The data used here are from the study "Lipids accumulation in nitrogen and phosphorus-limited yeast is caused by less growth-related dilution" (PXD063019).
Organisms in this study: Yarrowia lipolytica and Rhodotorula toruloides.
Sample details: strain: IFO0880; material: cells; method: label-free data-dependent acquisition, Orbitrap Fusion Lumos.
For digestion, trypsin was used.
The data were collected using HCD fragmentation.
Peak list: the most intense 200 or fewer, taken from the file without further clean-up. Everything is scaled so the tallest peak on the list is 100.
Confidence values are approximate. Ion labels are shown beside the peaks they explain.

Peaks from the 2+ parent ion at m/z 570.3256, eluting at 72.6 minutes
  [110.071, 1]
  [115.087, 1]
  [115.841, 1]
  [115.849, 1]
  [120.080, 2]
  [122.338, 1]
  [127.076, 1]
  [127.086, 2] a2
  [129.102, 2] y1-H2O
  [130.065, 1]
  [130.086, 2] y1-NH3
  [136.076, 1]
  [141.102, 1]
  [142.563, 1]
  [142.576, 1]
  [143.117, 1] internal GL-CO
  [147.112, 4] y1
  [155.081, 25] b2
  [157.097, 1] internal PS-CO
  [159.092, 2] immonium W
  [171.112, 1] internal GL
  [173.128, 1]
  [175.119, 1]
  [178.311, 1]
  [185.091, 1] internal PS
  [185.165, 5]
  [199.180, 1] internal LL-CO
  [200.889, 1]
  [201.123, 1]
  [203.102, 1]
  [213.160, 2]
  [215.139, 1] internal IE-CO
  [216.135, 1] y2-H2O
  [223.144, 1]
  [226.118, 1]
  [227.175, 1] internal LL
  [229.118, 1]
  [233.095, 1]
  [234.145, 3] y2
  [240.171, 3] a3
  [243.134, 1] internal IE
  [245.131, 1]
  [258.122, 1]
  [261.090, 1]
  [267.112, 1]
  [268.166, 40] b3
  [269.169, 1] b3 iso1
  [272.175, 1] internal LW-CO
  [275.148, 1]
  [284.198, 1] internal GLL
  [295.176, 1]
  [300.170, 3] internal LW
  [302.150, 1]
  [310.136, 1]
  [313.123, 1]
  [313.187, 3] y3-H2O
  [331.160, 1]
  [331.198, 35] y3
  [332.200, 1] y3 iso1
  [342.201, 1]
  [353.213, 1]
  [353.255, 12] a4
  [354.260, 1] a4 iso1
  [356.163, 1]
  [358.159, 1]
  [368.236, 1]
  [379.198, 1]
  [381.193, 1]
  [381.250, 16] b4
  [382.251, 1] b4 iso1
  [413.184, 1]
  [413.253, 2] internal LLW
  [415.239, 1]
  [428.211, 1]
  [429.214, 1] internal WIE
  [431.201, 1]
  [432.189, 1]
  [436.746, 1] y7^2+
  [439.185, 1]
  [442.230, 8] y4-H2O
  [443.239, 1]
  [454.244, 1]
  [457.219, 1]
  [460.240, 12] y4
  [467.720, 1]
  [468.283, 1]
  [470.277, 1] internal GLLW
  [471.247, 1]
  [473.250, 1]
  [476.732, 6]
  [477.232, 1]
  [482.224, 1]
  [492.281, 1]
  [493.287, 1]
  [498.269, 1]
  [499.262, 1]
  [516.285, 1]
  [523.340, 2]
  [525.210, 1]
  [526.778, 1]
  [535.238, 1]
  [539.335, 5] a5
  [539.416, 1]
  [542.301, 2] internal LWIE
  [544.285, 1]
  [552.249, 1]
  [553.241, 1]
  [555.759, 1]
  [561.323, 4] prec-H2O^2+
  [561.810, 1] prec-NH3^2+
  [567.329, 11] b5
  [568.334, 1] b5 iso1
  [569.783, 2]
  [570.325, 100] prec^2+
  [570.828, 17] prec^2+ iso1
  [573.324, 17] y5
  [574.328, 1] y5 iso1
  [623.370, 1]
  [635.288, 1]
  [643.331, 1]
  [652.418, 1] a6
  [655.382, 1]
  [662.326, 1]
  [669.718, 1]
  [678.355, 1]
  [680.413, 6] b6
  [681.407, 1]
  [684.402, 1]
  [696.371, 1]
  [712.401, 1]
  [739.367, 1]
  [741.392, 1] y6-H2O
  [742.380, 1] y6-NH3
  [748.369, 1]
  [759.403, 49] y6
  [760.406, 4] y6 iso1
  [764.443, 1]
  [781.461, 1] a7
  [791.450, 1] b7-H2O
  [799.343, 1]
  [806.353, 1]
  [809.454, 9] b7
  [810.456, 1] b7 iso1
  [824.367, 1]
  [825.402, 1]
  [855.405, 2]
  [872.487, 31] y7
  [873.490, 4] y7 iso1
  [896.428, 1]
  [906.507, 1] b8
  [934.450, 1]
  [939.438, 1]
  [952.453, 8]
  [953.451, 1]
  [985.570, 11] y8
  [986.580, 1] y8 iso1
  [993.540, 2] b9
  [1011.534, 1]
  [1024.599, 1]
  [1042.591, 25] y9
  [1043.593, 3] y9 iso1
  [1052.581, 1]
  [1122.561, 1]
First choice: PGLLWIEPSK
Certainty: near certain
Modified residues: none
Matched intensity: 86%
Bond coverage: 9 of 9
Observed mass: 1138.637 Da
Residues whose order the peaks leave open: none